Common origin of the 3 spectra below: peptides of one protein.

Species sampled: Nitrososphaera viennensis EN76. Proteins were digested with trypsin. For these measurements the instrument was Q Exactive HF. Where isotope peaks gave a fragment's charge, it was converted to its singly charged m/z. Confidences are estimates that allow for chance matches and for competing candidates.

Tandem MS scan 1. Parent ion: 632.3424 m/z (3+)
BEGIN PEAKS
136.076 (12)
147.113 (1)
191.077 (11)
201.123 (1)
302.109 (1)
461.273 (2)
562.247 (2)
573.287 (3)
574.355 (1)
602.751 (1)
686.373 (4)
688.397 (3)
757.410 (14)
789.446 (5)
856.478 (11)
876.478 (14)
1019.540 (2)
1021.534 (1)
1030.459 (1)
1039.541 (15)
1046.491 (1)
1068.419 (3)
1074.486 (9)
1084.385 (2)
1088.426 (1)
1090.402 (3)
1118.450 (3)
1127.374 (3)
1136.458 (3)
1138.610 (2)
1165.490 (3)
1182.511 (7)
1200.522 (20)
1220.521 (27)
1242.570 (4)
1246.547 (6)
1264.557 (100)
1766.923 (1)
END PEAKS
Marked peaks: 136.076: immonium Y, 147.113: y1, 461.273: y4, 573.287: b5, 574.355: y5, 686.373: b6, 688.397: y6, 757.410: b7, 789.446: y7, 856.478: b8, 876.478: y8, 1019.540: b9, 1021.534: y9-H2O, 1039.541: y9, 1138.610: y10, 1766.923: y16
Interpretation: KSLEDLAVYSTNLGEKK (prob. 99%)

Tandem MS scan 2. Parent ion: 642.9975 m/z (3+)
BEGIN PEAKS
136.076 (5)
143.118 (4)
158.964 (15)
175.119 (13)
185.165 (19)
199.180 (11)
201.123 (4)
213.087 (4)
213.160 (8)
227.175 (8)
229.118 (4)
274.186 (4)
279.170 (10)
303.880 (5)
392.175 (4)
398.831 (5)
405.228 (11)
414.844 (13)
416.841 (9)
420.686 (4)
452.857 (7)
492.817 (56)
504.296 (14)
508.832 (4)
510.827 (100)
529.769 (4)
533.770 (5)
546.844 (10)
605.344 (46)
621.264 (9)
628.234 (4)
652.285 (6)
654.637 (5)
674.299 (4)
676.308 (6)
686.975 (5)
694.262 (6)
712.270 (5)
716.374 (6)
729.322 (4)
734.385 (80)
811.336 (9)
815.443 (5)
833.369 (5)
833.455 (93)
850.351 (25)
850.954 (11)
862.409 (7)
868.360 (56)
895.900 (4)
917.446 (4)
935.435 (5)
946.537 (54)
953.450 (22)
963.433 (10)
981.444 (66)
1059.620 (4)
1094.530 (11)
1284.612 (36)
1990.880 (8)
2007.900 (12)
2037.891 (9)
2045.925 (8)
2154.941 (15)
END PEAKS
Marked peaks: 175.119: y1, 185.165: internal-IV-CO, 199.180: internal-II-CO, 201.123: internal-TV, 213.160: internal-IV, 227.175: internal-II, 229.118: internal-VE, 274.186: y2, 405.228: y3, 504.296: y4, 605.344: y5, 694.262: b7-H2O, 712.270: b7, 716.374: y6-H2O, 734.385: y6, 811.336: b8, 815.443: y7-H2O, 833.455: y7, 850.351: b9-H2O, 868.360: b9, 917.446: b10-CH4SO, 946.537: y8, 953.450: a10, 963.433: b10-H2O, 981.444: b10, 1059.620: y9, 1094.530: b11
Interpretation: ESPHGGM(ox)VGIIVETVMVR (prob. 99%)

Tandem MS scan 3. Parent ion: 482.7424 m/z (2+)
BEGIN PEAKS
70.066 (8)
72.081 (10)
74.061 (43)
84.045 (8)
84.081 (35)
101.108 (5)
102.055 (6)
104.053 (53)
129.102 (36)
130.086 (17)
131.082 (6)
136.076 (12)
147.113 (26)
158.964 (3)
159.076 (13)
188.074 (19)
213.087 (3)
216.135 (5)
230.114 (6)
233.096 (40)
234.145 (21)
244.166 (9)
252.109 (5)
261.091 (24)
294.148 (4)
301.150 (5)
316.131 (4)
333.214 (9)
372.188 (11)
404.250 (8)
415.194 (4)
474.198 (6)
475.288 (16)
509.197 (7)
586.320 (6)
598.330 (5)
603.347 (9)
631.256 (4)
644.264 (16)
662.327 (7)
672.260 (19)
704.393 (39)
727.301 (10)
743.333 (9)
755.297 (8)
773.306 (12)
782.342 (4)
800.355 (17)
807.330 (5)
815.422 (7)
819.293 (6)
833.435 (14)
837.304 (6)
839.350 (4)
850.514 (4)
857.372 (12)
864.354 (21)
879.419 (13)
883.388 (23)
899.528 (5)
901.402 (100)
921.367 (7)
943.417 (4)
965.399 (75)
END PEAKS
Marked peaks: 72.081: immonium V, 74.061: immonium T, 84.045: immonium E-H2O, 84.081: immonium K-NH3, 101.108: immonium K, 102.055: immonium E, 104.053: immonium M, 129.102: y1-H2O, 130.086: y1-NH3, 147.113: y1, 216.135: y2-H2O, 233.096: a2, 234.145: y2, 261.091: b2, 301.150: internal-TQA, 333.214: y3, 372.188: internal-TQAA, 404.250: y4, 475.288: y5, 586.320: y6-NH3, 603.347: y6, 704.393: y7, 800.355: b8-H2O, 815.422: y8-H2O, 833.435: y8
Interpretation: METQAAVSK (prob. 99%)

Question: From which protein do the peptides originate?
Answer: A-type ATP synthase subunit I (atpI, A0A060HN12).

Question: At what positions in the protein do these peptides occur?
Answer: METQAAVSK (21-29), KSLEDLAVYSTNLGEKK (179-195), ESPHGGMVGIIVETVMVR (589-606).

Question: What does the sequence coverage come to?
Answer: Sequence coverage is 6% (44 of 711 residues).